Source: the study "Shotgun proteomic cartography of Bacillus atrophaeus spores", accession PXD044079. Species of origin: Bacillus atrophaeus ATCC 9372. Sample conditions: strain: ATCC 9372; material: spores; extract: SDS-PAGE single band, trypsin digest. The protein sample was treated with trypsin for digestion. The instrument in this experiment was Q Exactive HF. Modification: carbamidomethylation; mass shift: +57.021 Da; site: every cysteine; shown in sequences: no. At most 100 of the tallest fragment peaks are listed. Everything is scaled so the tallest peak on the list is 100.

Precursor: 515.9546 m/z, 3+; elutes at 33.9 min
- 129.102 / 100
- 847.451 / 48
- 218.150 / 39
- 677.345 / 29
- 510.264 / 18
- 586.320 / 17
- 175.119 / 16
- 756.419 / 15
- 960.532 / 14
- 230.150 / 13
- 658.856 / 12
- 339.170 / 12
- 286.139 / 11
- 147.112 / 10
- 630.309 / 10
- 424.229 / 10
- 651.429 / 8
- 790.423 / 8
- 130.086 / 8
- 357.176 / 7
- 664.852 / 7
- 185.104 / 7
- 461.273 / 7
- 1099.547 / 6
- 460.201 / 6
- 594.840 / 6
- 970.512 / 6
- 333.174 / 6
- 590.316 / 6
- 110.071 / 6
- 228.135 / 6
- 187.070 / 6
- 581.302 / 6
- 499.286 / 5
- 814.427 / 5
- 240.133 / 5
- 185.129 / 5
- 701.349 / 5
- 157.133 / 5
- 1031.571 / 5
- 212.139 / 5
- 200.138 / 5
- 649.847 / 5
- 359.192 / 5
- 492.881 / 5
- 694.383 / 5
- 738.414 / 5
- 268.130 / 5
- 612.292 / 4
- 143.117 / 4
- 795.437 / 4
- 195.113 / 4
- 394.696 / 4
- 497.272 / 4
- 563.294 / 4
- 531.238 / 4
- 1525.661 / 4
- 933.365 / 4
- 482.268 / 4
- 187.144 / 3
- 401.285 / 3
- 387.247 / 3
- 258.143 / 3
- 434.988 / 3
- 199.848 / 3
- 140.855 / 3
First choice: TKEGVAIGLSEKDAK [0.99]
Chemical formula: C66H116N18O24
Calculated monoisotopic mass: 1544.8410 Da
Error: +0.6 ppm
Explained intensity: 72%
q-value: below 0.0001
Taxon: Bacillus atrophaeus
Neutral mass: 1544.842 Da
Order taken from the database: G4-V5
Assignments: 147.112 y1, 218.150 y2, 333.174 y3, 461.273 y4, 590.316 y5, 677.345 y6, 339.170 y6^2, 790.423 y7, 847.451 y8, 424.229 y8^2, 960.532 y9, 1031.571 y10, 658.856 y13^2, 482.268 y14^3, 230.150 b2, 359.192 b3, 258.143 b5^2, 586.320 b6, 756.419 b8, 664.852 b13^2, 129.102 y1-18, 130.086 y1-17, 200.138 y2-18, 649.847 y13-18^2, 212.139 b2-18, 497.272 b5-18, 738.414 b8-18, 157.133 int AI-28, 185.129 int AI, 187.070 int EG, 228.135 int GVA, 268.130 int EGV-18, 286.139 int EGV, 357.176 int EGVA, 460.201 int SEKD
Further peaks fit a co-eluting peptide: KRPVIGVTLAPHEK [z=3] - 510.264 y4, 581.302 y5, 651.429 b6, 694.383 y6, 795.437 y7